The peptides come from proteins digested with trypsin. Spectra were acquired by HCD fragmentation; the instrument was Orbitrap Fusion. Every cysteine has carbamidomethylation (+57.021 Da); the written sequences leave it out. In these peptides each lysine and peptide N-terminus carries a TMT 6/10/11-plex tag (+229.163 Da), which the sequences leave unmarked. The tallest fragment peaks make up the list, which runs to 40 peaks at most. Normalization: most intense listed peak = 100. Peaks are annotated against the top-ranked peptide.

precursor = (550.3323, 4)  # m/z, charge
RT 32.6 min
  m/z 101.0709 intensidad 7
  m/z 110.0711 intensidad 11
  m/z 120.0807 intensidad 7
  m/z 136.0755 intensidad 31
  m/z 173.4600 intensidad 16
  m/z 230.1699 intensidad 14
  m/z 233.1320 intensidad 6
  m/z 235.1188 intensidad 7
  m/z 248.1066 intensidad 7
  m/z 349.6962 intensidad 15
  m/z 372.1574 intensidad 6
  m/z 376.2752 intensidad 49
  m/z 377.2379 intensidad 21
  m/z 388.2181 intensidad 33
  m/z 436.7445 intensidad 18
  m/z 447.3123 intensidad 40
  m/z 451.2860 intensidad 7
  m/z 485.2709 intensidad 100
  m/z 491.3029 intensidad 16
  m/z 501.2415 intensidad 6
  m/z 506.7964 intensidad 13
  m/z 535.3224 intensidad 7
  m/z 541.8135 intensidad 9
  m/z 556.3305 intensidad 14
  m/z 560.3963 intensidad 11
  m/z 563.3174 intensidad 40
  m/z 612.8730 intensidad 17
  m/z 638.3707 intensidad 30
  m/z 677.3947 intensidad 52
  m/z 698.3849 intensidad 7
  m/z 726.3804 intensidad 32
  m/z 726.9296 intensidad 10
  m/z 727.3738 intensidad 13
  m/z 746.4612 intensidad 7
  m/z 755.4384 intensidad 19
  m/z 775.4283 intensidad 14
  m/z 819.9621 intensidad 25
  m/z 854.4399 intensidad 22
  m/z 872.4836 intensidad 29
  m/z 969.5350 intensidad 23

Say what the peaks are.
{"376.2752": "y1", "447.3123": "y2", "560.3963": "y3", "746.4612": "y5", "377.2379": "b1", "506.7964": "b4++", "556.3305": "b5++", "612.8730": "b6++", "677.3947": "b7++", "726.9296": "b8++", "755.4384": "b9++", "819.9621": "b10++", "535.3224": "y8-H2O++", "120.0807": "immonium F", "136.0755": "immonium Y", "230.1699": "cleaved tag"}

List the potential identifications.
- FYKDVLEVGELAK, 99%

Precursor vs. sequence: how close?
The calculated m/z equals 550.3314; accordingly, the error equals +1.5 ppm.

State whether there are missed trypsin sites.
1, C-terminal to K3.

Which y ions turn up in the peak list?
y1, y2, y3 and y5.